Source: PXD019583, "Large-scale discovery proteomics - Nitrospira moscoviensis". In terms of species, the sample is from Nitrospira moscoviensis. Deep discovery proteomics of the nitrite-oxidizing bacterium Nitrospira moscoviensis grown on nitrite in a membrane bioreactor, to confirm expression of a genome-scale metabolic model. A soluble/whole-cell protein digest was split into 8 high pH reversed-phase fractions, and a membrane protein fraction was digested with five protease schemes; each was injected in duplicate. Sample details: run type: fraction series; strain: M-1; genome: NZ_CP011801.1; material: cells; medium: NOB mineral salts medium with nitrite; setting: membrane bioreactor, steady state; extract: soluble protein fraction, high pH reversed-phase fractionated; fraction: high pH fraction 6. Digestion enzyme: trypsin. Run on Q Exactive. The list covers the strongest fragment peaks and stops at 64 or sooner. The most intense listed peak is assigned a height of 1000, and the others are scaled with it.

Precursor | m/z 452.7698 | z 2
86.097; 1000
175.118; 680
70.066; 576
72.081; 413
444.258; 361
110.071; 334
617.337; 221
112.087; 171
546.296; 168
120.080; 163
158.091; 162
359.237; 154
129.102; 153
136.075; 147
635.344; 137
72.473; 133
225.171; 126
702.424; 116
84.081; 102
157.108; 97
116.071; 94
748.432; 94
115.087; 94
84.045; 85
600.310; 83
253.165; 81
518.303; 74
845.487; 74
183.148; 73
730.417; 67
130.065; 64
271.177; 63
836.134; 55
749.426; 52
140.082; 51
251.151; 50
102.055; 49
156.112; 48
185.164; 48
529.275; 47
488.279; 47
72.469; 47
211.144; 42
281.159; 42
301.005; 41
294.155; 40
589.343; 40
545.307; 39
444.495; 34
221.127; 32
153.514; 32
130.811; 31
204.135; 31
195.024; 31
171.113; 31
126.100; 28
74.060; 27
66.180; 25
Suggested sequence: RLFEALR, probability 0.99
PTMs: none
Elemental formula: C41H69N13O10
Calculated monoisotopic mass: 903.5290 Da
Explained intensity: 56%
Cleavages seen: 6 of 6
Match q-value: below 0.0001
Protein match: Peptidase S9 prolyl oligopeptidase catalytic domain-containing protein (NITMOv2_1083, A0A0K2G9I1)
Position in protein: 211-217
Taxon: Nitrospira moscoviensis
Observed mass: 903.525 Da
Order not fixed by the main ion series: none
Peaks accounted for: 84.045 is Imm-E-H2O, 86.097 is Imm-L/I, 102.055 is Imm-E, 112.087 is Imm-R-NH3, 120.080 is Imm-F, 157.108 is y1-H2O, 158.091 is y1-NH3, 175.118 is y1, 253.165 is b2-NH3, 271.177 is y2-NH3, 359.237 is y3, 444.258 is parent-NH3^2+, 488.279 is y4, 518.303 is a4, 529.275 is b4-NH3, 546.296 is b4, 589.343 is a5, 600.310 is b5-NH3, 617.337 is b5, 635.344 is y5, 702.424 is a6, 730.417 is b6, 748.432 is y6